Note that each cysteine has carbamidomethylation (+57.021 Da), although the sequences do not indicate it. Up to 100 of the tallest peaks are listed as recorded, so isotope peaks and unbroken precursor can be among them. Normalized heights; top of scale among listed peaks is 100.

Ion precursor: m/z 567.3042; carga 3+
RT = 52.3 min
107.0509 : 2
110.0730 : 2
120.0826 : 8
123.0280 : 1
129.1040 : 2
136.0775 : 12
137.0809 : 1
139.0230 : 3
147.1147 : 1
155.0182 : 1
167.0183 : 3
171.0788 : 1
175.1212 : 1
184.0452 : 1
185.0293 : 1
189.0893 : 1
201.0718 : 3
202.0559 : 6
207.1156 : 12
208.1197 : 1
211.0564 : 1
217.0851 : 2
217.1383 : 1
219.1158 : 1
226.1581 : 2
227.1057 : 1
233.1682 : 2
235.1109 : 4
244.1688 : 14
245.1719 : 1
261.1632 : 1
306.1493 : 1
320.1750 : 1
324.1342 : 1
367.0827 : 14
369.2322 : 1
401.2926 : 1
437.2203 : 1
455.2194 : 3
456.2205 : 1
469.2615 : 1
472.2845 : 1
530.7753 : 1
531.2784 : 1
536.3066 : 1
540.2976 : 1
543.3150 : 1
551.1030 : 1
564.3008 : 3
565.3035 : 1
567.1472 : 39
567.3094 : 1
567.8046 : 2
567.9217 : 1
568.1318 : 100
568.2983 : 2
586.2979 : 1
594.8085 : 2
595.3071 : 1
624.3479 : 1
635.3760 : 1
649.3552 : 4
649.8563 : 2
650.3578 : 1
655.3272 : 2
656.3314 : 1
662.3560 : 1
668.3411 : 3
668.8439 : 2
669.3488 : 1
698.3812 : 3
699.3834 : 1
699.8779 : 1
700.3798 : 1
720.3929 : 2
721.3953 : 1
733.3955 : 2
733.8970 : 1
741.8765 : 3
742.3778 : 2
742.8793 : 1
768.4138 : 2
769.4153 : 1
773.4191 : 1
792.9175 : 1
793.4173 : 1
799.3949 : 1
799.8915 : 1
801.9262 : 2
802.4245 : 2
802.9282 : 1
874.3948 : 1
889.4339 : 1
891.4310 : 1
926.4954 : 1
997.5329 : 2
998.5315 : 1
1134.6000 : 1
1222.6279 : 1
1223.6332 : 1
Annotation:
y1 147.11
y2 244.17
y4 472.28
y6 698.38
y8 926.50
y9 997.53
y10 1134.60
y11^2+ 624.35
y13^2+ 733.40
b2 235.11
b3 306.15
b8 889.43
y1-H2O 129.10
y2-H2O 226.16
a2 207.12
int HAN(deam) 324.13
int IHAN(deam) 437.22
int N(deam)IPE 455.22
int AFIH 469.26
immonium H 110.07
immonium F 120.08
immonium Y 136.08
immonium Y 13C 137.08
a2 13C 208.12
y2 13C 245.17
int N(deam)IPE 13C 456.22
y6 13C 699.38
y13^2+ 13C 733.90
y9 13C 998.53
ID: AYAFIHAN(deam)IPEIDPK, 0.99
Modified residues: deamidation on N8; Molecular formula: C80H118N18O23; Monoisotopic mass: 1698.8617 Da; Mass error: +17.1 ppm; Matched intensity: 25%; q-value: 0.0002; From protein: Cof-type HAD-IIB family hydrolase (RAK27_00680, A0AAW9JXT6); Location: 122-136; Stretches of unproven order: A1-Y2, P10-E11, I12-D13

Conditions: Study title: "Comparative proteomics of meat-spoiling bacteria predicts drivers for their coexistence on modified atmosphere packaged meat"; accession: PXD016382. Conditions of this sample: material: bacterial cells; medium: meat simulation medium; time: exponential growth phase. The digesting enzyme was trypsin. Spectra were acquired by HCD fragmentation; the instrument was Q Exactive HF-X.